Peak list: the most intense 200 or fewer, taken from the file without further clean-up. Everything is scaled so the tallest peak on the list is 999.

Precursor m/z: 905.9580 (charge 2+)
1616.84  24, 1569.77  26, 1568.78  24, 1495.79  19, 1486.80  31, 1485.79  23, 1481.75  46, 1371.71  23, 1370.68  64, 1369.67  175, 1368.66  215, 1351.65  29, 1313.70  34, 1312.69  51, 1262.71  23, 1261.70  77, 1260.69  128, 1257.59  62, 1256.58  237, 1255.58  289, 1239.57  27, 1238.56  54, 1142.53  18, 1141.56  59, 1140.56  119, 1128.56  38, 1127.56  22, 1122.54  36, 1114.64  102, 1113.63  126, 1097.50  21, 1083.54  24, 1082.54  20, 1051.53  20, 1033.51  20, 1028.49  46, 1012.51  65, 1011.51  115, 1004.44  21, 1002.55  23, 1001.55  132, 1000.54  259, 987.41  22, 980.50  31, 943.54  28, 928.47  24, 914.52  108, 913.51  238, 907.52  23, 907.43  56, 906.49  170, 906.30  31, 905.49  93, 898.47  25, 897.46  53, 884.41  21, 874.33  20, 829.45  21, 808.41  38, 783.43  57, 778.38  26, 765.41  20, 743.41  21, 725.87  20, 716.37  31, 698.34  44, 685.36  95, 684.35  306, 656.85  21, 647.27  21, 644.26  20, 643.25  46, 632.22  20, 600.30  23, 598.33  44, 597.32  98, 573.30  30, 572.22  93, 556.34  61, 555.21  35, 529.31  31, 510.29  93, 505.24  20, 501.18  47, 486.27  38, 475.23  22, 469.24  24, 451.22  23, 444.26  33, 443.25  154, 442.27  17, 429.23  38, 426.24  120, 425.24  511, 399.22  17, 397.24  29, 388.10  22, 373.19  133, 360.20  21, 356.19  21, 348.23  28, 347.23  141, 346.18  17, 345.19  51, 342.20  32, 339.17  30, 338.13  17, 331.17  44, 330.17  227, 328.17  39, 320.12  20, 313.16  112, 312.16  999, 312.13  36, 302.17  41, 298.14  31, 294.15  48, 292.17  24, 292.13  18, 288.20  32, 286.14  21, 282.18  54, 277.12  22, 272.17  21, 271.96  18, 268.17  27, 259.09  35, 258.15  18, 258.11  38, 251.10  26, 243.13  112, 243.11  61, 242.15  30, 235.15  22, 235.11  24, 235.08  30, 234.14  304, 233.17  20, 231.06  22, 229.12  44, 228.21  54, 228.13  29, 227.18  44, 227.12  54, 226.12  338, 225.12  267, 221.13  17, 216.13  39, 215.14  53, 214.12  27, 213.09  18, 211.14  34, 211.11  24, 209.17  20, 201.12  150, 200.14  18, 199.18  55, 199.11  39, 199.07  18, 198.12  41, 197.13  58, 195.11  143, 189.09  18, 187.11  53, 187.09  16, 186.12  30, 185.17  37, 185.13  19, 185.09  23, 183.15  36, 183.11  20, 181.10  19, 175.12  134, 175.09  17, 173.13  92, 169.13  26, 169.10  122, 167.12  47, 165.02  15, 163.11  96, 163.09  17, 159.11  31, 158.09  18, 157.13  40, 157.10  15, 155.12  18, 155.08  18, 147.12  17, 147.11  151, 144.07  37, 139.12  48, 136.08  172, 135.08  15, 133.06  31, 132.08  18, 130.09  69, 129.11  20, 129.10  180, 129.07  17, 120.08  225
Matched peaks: y1 +K = 147.11 | y2 +S = 234.14 | y3 +L = 347.23 | y4 +Y = 510.29 | y5 +S = 597.32 | y6 +S = 684.35 | y7 +V = 783.43 | y8 +N = 897.46 | y9 +N = 1011.51 | y10 +E = 1140.56 | y11 +D = 1255.58 | y12 +L = 1368.66 | y13 +L = 1481.75 | y14 +S = 1568.78 | b1 +[+42.0106]-T = 144.07 | b2 +V = 243.13 | b3 +S = 330.17 | b4 +L = 443.25 | b5 +L = 556.34 | b9 = 1028.49 | b10 +V = 1127.56 | y1-H2O = 129.10 | y1-NH3 = 130.09 | y2-H2O = 216.13 | y7-H2O = 765.41 | y10-H2O = 1122.54 | y11-NH3 = 1238.56 | b2-H2O = 225.12 | b3-H2O = 312.16 | b4-H2O = 425.24 | a2 = 215.14 | a3 = 302.17 | internal-VS-CO = 159.11 | internal-VS-H2O = 169.10 | internal-SL-CO = 173.13 | internal-SL-H2O = 183.11 | internal-NV-CO = 186.12 | internal-VS = 187.11 | internal-LL-CO = 199.18 | internal-SL = 201.12 | internal-NV = 214.12 | internal-LL = 227.18 | internal-LD = 229.12 | internal-SY = 251.10 | internal-SSY-H2O = 320.12 | internal-SSY = 338.13 | internal-LLD = 342.20 | internal-SLLD = 429.23 | internal-SSYL = 451.22 | immonium Y = 136.08 | y2 iso1 = 235.15 | b3-H2O iso1 = 313.16 | b3 iso1 = 331.17 | y3 iso1 = 348.23 | b4-H2O iso1 = 426.24 | b4 iso1 = 444.26 | y5 iso1 = 598.33 | y6 iso1 = 685.36 | y8 iso1 = 898.47 | y9 iso1 = 1012.51 | y10 iso1 = 1141.56 | y11-NH3 iso1 = 1239.57 | y11 iso1 = 1256.58 | y11 iso2 = 1257.59 | y12 iso1 = 1369.67 | y12 iso2 = 1370.68
First choice: [+42.0106]-TVSLLDENNVSSYLSK (90%)
Molecular formula: C78H127N19O30; Monoisotopic mass: 1809.8996 Da; Error: +1.0 ppm; Backbone bonds with an ion: 15 of 15; Protein: DNA-dependent protein kinase catalytic subunit (PRKDC, P78527); Observed mass: 1809.901 Da

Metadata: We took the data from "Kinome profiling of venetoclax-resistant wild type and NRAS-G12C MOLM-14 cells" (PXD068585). Taxon: Homo sapiens. Conditions of this sample: strain: MOLM-14; material: cells; genotype: NRAS G12C; extract: multiplexed kinase inhibitor bead enrichment. enzyme=trypsin. Instrument: Q Exactive HF, HCD.